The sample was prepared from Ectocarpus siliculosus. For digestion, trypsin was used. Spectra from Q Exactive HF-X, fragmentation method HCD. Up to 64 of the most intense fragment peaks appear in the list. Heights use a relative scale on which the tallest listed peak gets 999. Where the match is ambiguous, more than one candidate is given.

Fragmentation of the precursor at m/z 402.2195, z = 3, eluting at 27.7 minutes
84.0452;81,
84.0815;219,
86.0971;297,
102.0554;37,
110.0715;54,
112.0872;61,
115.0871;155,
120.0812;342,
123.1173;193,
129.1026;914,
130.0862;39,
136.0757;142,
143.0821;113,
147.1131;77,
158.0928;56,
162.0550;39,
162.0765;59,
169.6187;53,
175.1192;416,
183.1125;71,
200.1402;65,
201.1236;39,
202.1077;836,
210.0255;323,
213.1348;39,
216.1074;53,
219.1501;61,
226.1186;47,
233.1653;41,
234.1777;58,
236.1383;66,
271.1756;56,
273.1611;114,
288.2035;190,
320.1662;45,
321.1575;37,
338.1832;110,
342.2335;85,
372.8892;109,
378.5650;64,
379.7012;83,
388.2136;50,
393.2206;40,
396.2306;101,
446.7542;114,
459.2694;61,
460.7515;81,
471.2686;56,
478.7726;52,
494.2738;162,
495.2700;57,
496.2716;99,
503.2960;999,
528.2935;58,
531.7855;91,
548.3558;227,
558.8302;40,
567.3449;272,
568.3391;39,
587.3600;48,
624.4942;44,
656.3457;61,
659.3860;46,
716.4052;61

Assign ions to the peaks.
y1 at 175.1192; immonium F at 120.0812; immonium L/I at 86.0971; immonium K-NH3 at 84.0815; a2 at 115.0871; b2 at 143.0821; y9++ at 496.2716; y10++ at 531.7855; y8++ at 460.7515; immonium E-H2O at 84.0452; y6 at 716.4052; y4 at 459.2694; immonium R-NH3 at 112.0872; y1-NH3 at 158.0928; y5 at 587.3600; immonium E at 102.0554

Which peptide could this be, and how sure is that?
AAAAGFEKGINR (fairly high, 95%)

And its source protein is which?
Photosystem II CP43 reaction center protein (psbC, D1J6Z5), residues 451 to 462.

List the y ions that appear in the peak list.
y1, y4, y5, y6, y8, y9 and y10.